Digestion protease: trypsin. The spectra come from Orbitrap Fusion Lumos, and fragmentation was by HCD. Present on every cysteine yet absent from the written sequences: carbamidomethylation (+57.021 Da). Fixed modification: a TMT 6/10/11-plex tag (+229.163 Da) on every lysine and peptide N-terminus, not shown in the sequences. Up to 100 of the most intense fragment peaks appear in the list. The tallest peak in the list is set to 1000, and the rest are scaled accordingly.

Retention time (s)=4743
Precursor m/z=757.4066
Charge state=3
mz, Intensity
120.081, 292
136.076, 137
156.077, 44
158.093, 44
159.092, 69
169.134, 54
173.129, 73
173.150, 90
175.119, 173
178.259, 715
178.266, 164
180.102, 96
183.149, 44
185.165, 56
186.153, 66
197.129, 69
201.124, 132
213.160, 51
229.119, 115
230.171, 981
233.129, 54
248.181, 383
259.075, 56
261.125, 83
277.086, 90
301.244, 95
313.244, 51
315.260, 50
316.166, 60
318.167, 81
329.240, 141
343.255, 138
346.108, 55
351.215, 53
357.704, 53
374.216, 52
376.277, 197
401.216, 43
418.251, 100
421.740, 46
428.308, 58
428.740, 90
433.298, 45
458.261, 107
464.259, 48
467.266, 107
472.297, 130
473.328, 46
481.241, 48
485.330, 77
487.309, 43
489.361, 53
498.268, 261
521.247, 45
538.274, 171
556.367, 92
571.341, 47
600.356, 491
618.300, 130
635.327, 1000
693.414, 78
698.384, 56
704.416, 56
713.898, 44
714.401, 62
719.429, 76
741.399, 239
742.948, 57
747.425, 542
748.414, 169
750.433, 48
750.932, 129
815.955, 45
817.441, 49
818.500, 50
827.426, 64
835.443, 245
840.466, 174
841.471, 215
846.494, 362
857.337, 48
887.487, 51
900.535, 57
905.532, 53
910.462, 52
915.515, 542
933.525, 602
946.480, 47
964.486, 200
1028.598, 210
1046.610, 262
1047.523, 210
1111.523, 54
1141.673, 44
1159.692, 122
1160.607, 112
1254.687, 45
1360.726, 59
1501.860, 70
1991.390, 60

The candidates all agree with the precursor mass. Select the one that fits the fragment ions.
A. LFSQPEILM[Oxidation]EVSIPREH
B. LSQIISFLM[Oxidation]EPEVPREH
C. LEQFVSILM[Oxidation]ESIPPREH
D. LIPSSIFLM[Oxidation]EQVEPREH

Option C. Matches among the b and y ions: 4 for A, 4 for B, 16 for C and 4 for D.

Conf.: 99%
Fragment annotation: y5 635.327 | whole tag 230.171 | b6 933.525 | b4 747.425 | b6-H2O 915.515 | b3 600.356 | b5 846.494 | immonium F 120.081 | b7 1046.610 | y7 835.443 | b7-H2O 1028.598 | y9-CH4SO 1047.523 | y8 964.486 | y4 538.274 | y6 748.414 | b1 343.255 | int SI 201.124 | y5-NH3 618.300 | b2 472.297 | b8 1159.692 | y10-CH4SO 1160.607 | int M[Oxidation]E 277.086 | y4-NH3^2 261.125 | y5^2 318.167 | a4 719.429 | int SI-CO 173.129 | y14-NH3^2 827.426 | y12-CH4SO 1360.726 | int M[Oxidation]E-H2O 259.075 | y9 1111.523 | a6 905.532 | int PPR 351.215 | a1 315.260 | a5 818.500 | y8-H2O 946.480 | y4-NH3 521.247 | y1 156.077